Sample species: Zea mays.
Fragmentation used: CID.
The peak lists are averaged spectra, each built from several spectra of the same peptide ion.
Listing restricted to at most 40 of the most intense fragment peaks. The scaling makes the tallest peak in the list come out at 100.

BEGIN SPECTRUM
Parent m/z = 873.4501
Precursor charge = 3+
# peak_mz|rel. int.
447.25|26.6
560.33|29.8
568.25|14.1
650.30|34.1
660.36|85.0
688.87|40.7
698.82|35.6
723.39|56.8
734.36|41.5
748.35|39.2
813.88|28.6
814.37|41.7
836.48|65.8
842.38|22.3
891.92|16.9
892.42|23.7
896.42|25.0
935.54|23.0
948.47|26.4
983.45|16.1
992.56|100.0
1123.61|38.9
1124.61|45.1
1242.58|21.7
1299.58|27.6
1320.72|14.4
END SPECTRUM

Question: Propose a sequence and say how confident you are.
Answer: KPYAC(cam)YLSTSAGPVMGVLYLSNVK, 99%

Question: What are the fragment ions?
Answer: 447.25 = y4, 560.33 = y5, 723.39 = y6, 836.48 = y7, 935.54 = y8, 992.56 = y9, 1123.61 = y10, 660.36 = y12^2, 688.87 = y13^2, 896.42 = b7, 983.45 = b8, 1242.58 = b11, 1299.58 = b12, 650.30 = b12^2, 698.82 = b13^2, 748.35 = b14^2, 813.88 = b15^2, 842.38 = b16^2, 891.92 = b17^2, 948.47 = b18^2, 814.37 = b15^2 13C, 892.42 = b17^2 13C, 1124.61 = y10 13C

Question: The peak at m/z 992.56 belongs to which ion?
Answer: mz=992.56; ion=y9; description=the last 9 residues (GVLYLSNVK), charge 1+

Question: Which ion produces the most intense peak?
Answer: The ion observed at m/z 992.56 is y9. It represents the last 9 residues (GVLYLSNVK), charge 1+.